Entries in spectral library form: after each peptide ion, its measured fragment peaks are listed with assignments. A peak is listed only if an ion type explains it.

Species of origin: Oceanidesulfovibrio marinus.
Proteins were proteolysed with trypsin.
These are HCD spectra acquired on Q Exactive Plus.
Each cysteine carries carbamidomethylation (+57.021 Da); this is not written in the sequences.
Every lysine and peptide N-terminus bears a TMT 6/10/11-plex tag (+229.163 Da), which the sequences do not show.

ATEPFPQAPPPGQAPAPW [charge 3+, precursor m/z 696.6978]
120.0809, 8 = imm. F; 141.1021, 4 = internal-AP-CO; 159.0915, 5 = imm. W; 169.0970, 8 = internal-AP; 195.1126, 3 = internal-PP
205.0970, 9 = y1; 226.1184, 20 = internal-PQ; 230.1700, 7 = whole tag; 283.1397, 3 = internal-PGQ; 297.1553, 11 = internal-PQA
302.1494, 100 = y2; 349.1866, 4 = internal-PPPG; 373.1861, 3 = y3; 380.1916, 5 = internal-PPGQ; 451.2292, 8 = internal-PPGQA
470.2396, 5 = y4; 477.2450, 9 = internal-PPPGQ; 531.2974, 16 = b3; 548.2822, 20 = internal-PPPGQA; 628.3513, 6 = b4
747.4230, 8 = a5; 775.4182, 39 = b5; 920.4617, 5 = y9; 1000.5303, 10 = b7; 1017.5129, 7 = y10
1043.5753, 4 = a8; 1071.5665, 19 = b8
Match probability: 99%

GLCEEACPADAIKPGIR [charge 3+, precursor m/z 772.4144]
133.0428, 23 = imm. C(cam); 175.1187, 46 = y1; 230.1697, 47 = whole tag; 284.1233, 8 = internal-PAD; 400.2737, 10 = b2
425.2491, 10 = y4-NH3; 442.2763, 29 = y4; 492.3308, 100 = y7^2; 633.8887, 25 = y10^2; 689.3472, 11 = b4
749.4212, 8 = y12^2; 766.4105, 11 = prec-H2O^3; 818.3904, 18 = b5; 889.4276, 21 = b6; 937.4788, 15 = b13^2
1049.4581, 16 = b7; 1098.6808, 7 = y8; 1266.7677, 13 = y10; 1332.5746, 17 = b10
Match probability: 99%